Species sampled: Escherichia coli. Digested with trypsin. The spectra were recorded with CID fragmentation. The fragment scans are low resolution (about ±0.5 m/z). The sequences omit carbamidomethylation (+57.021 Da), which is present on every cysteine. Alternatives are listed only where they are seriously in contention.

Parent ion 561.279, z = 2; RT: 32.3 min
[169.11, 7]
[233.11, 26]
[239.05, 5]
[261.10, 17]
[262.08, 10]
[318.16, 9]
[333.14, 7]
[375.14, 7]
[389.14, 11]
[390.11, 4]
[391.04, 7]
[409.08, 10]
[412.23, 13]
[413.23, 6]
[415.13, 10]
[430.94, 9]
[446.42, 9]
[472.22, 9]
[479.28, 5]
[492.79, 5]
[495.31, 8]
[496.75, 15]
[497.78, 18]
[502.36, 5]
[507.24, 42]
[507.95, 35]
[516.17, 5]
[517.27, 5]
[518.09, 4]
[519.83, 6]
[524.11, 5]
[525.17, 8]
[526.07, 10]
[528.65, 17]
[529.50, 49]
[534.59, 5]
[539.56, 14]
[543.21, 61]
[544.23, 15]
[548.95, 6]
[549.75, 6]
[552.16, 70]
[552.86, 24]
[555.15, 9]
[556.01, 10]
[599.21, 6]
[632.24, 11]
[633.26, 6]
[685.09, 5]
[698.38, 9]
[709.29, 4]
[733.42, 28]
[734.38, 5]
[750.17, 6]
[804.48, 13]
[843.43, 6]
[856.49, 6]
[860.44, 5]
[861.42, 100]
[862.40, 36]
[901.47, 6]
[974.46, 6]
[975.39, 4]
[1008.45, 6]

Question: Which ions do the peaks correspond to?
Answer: a2 (233.11), b2 (261.10), y2 (262.08), b3 (318.16), y3 (375.14), b4 (389.14), y4 (446.42), b5-H2O (472.22), b6-H2O (543.21), precursor-H2O(2+) (552.16), y6 (632.24), y6 isotope (633.26), y7 (733.42), y7 isotope (734.38), y8 (804.48), y9-H2O (843.43), b9 (860.44), y9 (861.42), y9 isotope (862.40), y10 (974.46), b10 (975.39)

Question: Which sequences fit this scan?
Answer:
1. M[+15.9949]IGATADAIDK: 99%

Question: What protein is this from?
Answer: Carbamoyl phosphate synthase large chain (carB, P63737), residues 115 to 125.

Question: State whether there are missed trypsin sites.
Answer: Count: 0.

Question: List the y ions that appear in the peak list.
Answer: y2, y3, y4, y6, y7, y8, y9 and y10.